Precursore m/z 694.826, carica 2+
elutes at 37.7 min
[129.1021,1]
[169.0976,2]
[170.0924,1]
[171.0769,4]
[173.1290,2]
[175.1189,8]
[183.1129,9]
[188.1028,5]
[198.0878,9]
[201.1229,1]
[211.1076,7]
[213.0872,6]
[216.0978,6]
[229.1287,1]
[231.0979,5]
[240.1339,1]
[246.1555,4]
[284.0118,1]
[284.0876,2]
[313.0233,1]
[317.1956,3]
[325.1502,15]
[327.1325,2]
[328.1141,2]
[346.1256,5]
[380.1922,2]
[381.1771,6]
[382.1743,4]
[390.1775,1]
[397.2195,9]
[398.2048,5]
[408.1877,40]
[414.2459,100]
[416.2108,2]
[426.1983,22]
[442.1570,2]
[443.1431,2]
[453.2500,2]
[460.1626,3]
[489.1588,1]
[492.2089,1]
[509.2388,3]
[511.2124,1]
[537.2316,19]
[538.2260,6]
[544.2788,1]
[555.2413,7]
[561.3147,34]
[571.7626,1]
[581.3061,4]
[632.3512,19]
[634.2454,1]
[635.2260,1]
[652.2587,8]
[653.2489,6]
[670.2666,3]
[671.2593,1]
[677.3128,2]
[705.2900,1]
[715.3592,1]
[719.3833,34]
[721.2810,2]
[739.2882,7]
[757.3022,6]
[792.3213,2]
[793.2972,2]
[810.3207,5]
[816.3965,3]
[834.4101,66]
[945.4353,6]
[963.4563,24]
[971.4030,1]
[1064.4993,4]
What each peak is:
y1+: 175.12
y2+: 246.16
y3+: 317.20
y4+: 414.25
y5+: 561.31
y6+: 632.35
y7+: 719.38
y8+: 834.41
y9+: 963.46
y10+: 1064.50
b2+: 211.11
b3+: 325.15
b4+: 426.20
b5+: 555.24
b6+: 670.27
b7+: 757.30
y2-NH3+: 229.13
y4-NH3+: 397.22
y8-H2O+: 816.40
y9-H2O+: 945.44
b4-H2O+: 408.19
b5-H2O+: 537.23
b6-H2O+: 652.26
b7-H2O+: 739.29
b8-H2O+: 810.32
a2+: 183.11
a4+: 398.20
int(PA): 169.10
int(NT-CO): 188.10
int(NT-H2O): 198.09
int(TE-H2O): 213.09
int(NT): 216.10
int(TE): 231.10
int(PAA): 240.13
int(TED-H2O): 328.11
int(TED): 346.13
Proposed peptide: [Gln->pyro-Glu]-QVNTEDSAFPAAR, 99%
Mods: cyclisation to pyroglutamate on the N-terminus
Formula: C59H89N17O22
Bond coverage: 11 of 12

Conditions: The biological source of the sample is Homo sapiens. Ion dissociation was performed by HCD.